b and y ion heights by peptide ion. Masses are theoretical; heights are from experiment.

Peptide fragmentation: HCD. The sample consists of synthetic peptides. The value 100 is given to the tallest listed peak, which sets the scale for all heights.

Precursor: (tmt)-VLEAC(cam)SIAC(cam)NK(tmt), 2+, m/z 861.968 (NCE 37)
329.239: 100 "b1"
571.365: 77 "b3"
721.386: 59 "y4"
442.323: 51 "b2"
376.276: 44 "y1"
650.349: 43 "y3"
889.465: 42 "b6"
490.319: 31 "y2"
642.402: 31 "b4"
802.433: 29 "b5"
921.503: 22 "y6"
1002.549: 20 "b7"
1152.570: 20 "y8"
1081.533: 18 "y7"
1073.586: 17 "b8"
1394.697: 16 "y10"
1281.613: 15 "y9"
834.471: 14 "y5"
1347.660: 4 "b10"
1233.617: 3 "b9"

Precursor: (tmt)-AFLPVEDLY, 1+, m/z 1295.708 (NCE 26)
561.360: 100 "b3"
1001.551: 71 "b7"
1114.635: 46 "b8"
448.276: 25 "b2"
886.524: 24 "b6"
735.356: 21 "y6"
757.481: 21 "b5"
301.207: 6 "b1"
848.440: 6 "y7"
658.413: 4 "b4"
995.508: 3 "y8"

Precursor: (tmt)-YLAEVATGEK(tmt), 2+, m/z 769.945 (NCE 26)
734.425: 100 "y5"
706.397: 85 "b4"
393.234: 73 "b1"
805.466: 72 "b5"
506.318: 70 "b2"
1033.573: 69 "y8"
833.493: 62 "y6"
663.387: 59 "y4"
376.276: 57 "y1"
1146.657: 53 "y9"
577.355: 49 "b3"
876.503: 47 "b6"
562.340: 46 "y3"
962.536: 44 "y7"
1163.615: 30 "b9"
977.551: 25 "b7"
1034.572: 23 "b8"
505.318: 15 "y2"

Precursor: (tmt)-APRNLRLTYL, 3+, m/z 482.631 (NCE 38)
132.102: 100 "y1"
554.361: 97 "b3"
301.207: 91 "b1"
277.684: 60 "b3^2"
295.165: 57 "y2"
391.248: 54 "b5^2"
892.525: 31 "y7"
334.706: 23 "b4^2"
573.343: 23 "y9^2"
778.482: 17 "y6"
665.398: 14 "y5"
469.298: 11 "b6^2"
576.364: 9 "b8^2"
525.840: 6 "b7^2"

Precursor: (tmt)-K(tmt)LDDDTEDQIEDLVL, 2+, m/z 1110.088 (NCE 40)
695.859: 100 "b8^2"
759.888: 38 "b9^2"
638.345: 15 "b7^2"
587.428: 12 "b1"
1045.593: 9 "b5"
1390.710: 9 "b8"
815.539: 7 "b3"
938.465: 5 "b12^2"
231.170: 3 "y2"
700.512: 3 "b2"
1146.641: 2 "b6"
1275.683: 2 "b7"
1518.769: 2 "b9"
880.951: 1 "b11^2"

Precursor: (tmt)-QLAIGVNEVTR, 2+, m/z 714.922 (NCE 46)
358.229: 100 "b1"
542.350: 84 "b3"
175.119: 69 "y1"
471.313: 62 "b2"
712.456: 57 "b5"
655.434: 26 "b4"
375.235: 20 "y3"
276.167: 13 "y2"
774.410: 11 "y7"
811.524: 11 "b6"
958.532: 11 "y9"
925.567: 8 "b7"
504.278: 7 "y4"
887.495: 7 "y8"
1071.616: 7 "y10"
618.321: 6 "y5"
1054.609: 4 "b8"
717.389: 3 "y6"

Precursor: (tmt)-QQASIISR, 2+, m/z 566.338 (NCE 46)
175.119: 100 "y1"
644.357: 87 "b4"
557.324: 42 "b3"
358.229: 37 "b1"
486.287: 37 "b2"
757.441: 26 "b5"
262.151: 16 "y2"
646.388: 11 "y6"
774.447: 11 "y7"
575.351: 8 "y5"
488.319: 4 "y4"

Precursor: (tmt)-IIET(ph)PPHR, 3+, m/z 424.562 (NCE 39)
409.231: 100 "y3"
343.254: 84 "b1"
456.338: 76 "b2"
175.119: 49 "y1"
585.381: 27 "b3"
506.283: 23 "y4"
312.178: 14 "y2"
253.645: 10 "y4^2"
205.119: 5 "y3^2"

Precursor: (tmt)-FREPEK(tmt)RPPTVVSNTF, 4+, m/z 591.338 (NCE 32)
699.405: 100 "b14^3"
166.086: 37 "y1"
661.391: 18 "b13^3"
535.305: 17 "y12^3"
733.088: 17 "b15^3"
267.134: 13 "y2"
632.380: 12 "b12^3"
623.371: 7 "b6^2"
662.382: 7 "b3"
599.358: 5 "b11^3"
331.695: 4 "b3^2"
1048.604: 3 "b14^2"
701.422: 2 "b7^2"
991.583: 2 "b13^2"
267.173: 1 "b2^2"
444.742: 1 "b5^2"
492.291: 1 "y11^3"
566.335: 1 "b10^3"

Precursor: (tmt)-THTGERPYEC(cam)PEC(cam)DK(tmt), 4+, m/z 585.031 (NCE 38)
651.333: 100 "y3"
650.828: 62 "b9^2"
730.843: 47 "b10^2"
376.276: 43 "y1"
491.303: 40 "y2"
439.218: 12 "y5^2"
487.565: 11 "b10^3"
434.221: 10 "b9^3"
843.891: 10 "b12^2"
780.376: 9 "y4"
456.248: 8 "b6^2"
468.277: 8 "b2"
586.307: 7 "b8^2"
326.170: 6 "y3^2"
331.218: 5 "b1"
877.429: 5 "y5"
234.642: 4 "b2^2"
285.166: 3 "b3^2"
779.370: 2 "b11^2"
391.207: 1 "b8^3"
755.389: 1 "b5"
884.895: 1 "y12^2"